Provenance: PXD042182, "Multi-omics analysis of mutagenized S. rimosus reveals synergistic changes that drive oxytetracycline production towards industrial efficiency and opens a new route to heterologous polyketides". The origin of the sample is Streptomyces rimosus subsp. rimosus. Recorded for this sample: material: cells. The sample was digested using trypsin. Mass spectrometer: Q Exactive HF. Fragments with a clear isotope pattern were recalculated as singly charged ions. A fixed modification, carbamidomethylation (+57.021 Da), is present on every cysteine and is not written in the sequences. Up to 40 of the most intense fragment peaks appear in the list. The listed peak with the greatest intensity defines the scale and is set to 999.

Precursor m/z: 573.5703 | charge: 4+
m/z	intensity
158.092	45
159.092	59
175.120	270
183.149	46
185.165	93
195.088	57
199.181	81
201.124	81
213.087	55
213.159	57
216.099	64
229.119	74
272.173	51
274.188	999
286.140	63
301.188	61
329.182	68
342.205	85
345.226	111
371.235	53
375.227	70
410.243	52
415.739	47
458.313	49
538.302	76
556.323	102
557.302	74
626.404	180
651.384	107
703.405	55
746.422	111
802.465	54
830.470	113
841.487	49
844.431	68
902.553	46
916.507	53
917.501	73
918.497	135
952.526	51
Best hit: TGGIVTTEAPIHVSNVQLVVEK
Estimated confidence: low
Precursor neutral mass: 2290.252 Da
Labelled peaks:
b3	216.099
a4	301.188
b4	329.182
y3	375.227
b5-H2O	410.243
b17-NH3 2+	844.431